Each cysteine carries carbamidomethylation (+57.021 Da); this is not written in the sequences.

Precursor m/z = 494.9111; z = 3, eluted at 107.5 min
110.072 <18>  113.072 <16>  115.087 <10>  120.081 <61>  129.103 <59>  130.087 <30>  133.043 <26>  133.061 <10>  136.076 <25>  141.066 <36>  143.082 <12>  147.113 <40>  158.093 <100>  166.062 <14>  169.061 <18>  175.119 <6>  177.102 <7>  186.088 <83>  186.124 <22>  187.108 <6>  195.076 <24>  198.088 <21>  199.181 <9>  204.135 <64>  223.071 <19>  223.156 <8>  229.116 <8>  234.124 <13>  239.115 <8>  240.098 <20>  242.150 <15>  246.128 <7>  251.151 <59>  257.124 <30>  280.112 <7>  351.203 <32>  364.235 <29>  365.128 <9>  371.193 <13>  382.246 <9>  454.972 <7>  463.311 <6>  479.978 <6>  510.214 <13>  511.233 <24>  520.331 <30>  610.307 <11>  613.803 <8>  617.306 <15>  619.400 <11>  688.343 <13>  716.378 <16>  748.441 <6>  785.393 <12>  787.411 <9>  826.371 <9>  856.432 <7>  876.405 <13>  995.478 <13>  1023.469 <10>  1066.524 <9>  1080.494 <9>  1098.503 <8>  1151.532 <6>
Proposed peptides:
  NAAPFRSEVCFGK [near certain, 99%]
Modifications: only the fixed ones | Formula: C65H99N19O19S | Precursor mass error: +2.0 ppm | Bonds covered: 8 of 12 | From protein: Guanine nucleotide-binding protein-like 3 (GNL3, Q9BVP2) | Residues: 225-237 | Measured neutral mass: 1481.711 Da | Residues whose order the peaks leave open: N1-A2, P4-R6, S7-E8
Identified fragments:
| m/z | ion |
|---|---|
| 115.09 | AA-28 internal |
| 120.08 | immonium F |
| 129.10 | y1-18 |
| 130.09 | y1-17 |
| 133.04 | immonium C(cam) |
| 143.08 | AA internal |
| 147.11 | y1 |
| 158.09 | a2 |
| 169.06 | b2-17 |
| 186.09 | b2 |
| 186.12 | y2-18 |
| 187.11 | y2-17 |
| 204.14 | y2 |
| 239.12 | b3-18 |
| 240.10 | b3-17 |
| 257.12 | b3 |
| 351.20 | y3 |
| 365.13 | CFG internal |
| 511.23 | y4 |
| 610.31 | y5 |
| 613.80 | y10(2+) |
| 617.31 | PFRSE internal |
| 716.38 | PFRSEV internal |
| 826.37 | y7 |

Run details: In terms of species, the sample is from Homo sapiens. Sample conditions: strain: HEK293T; material: cells; method: Q Exactive, data-dependent MS/MS. Enzymatic digestion was performed using trypsin. The fragments were produced by HCD.